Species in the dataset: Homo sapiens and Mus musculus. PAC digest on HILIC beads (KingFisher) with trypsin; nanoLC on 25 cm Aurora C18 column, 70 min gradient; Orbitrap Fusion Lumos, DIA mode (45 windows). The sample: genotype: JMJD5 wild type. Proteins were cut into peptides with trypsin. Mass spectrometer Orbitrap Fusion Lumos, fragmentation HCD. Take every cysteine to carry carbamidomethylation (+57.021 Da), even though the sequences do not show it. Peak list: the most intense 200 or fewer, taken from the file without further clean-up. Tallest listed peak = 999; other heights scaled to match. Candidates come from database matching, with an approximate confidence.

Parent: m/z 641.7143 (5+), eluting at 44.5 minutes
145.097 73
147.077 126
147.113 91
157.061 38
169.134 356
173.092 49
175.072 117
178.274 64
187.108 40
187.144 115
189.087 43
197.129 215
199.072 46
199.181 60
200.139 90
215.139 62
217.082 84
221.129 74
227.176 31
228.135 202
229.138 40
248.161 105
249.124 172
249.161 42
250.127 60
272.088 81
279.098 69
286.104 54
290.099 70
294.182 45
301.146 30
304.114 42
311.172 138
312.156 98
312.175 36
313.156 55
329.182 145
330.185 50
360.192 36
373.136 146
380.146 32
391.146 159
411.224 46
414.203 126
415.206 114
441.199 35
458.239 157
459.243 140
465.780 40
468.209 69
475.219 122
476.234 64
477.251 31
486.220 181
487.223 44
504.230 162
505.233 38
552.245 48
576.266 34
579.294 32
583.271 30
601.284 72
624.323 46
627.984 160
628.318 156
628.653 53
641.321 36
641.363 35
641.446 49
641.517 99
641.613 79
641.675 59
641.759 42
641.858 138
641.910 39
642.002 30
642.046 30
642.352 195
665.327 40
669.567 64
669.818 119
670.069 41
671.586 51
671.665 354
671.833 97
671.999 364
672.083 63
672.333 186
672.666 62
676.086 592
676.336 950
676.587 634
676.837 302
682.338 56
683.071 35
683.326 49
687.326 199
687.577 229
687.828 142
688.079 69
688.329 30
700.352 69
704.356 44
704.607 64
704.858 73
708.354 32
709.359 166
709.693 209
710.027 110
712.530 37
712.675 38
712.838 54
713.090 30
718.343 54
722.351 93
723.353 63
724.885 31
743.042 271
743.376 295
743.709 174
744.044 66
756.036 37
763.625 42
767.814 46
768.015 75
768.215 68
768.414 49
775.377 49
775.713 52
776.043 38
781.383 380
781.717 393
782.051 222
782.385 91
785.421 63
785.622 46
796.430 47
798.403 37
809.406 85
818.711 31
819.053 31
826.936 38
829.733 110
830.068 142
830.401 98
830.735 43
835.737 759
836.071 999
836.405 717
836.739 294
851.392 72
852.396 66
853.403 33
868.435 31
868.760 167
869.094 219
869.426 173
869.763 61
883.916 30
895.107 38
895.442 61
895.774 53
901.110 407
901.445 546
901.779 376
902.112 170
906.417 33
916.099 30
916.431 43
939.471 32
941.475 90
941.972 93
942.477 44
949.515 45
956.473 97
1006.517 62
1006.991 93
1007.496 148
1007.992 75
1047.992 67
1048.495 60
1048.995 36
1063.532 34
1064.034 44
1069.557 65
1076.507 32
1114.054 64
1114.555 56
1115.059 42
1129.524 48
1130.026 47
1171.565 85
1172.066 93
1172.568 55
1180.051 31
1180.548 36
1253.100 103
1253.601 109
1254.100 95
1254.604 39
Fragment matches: 147.113 = y1 +K; 248.161 = y2 +T; 411.224 = y3 +Y; 221.129 = y5³⁺ +HI; 465.780 = y7²⁺ +RI; 941.475 = y15²⁺; 627.984 = y15³⁺; 1006.991 = y16²⁺ +M; 671.665 = y16³⁺; 1063.532 = y17²⁺ +L; 709.359 = y17³⁺; 1114.054 = y18²⁺ +T; 743.042 = y18³⁺; 1171.565 = y19²⁺ +D; 781.383 = y19³⁺; 1253.100 = y20²⁺ +Y; 835.737 = y20³⁺; 868.760 = y21³⁺ +V; 901.110 = y22³⁺ +P; 175.072 = b2 +SS; 290.099 = b3 +D; 391.146 = b4 +T; 504.230 = b5 +L; 601.284 = b6 +P; 700.352 = b7 +V; 157.061 = b2-H2O; 272.088 = b3-H2O; 373.136 = b4-H2O; 486.220 = b5-H2O; 583.271 = b6-H2O; 682.338 = b7-H2O; 147.077 = a2; 476.234 = a5; 286.104 = SDT-H2O internal; 304.114 = SDT internal; 360.192 = PVY internal; 380.146 = YDT internal; 475.219 = PVYD internal; 487.223 = RNTD internal; 576.266 = PVYDT internal; 505.233 = b5 M+1; 628.318 = y15³⁺ M+1; 628.653 = y15³⁺ M+2; 671.999 = y16³⁺ M+1; 672.333 = y16³⁺ M+2; 672.666 = y16³⁺ M+3; 709.693 = y17³⁺ M+1; 710.027 = y17³⁺ M+2; 743.376 = y18³⁺ M+1; 743.709 = y18³⁺ M+2; 744.044 = y18³⁺ M+3; 781.717 = y19³⁺ M+1; 782.051 = y19³⁺ M+2; 782.385 = y19³⁺ M+3; 836.071 = y20³⁺ M+1; 836.405 = y20³⁺ M+2; 836.739 = y20³⁺ M+3; 869.094 = y21³⁺ M+1; 869.426 = y21³⁺ M+2; 869.763 = y21³⁺ M+3; 901.445 = y22³⁺ M+1; 901.779 = y22³⁺ M+2; 902.112 = y22³⁺ M+3; 941.972 = y15²⁺ M+1; 942.477 = y15²⁺ M+2; 1007.496 = y16²⁺ M+1; 1007.992 = y16²⁺ M+2; 1064.034 = y17²⁺ M+1; 1114.555 = y18²⁺ M+1; 1115.059 = y18²⁺ M+2; 1172.066 = y19²⁺ M+1; 1172.568 = y19²⁺ M+2; 1253.601 = y20²⁺ M+1; 1254.100 = y20²⁺ M+2; 1254.604 = y20²⁺ M+3
Matches:
1) SSDTLPVYDTLMFCASRNTDRIHIYTK, near certain
Mods: only the fixed ones
Formula: C139H218N38O45S2
Explained intensity: 53%
Bonds covered: 16 of 26
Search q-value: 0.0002
Protein: DNA annealing helicase and endonuclease ZRANB3 (ZRANB3, Q5FWF4)
Protein positions: 724-750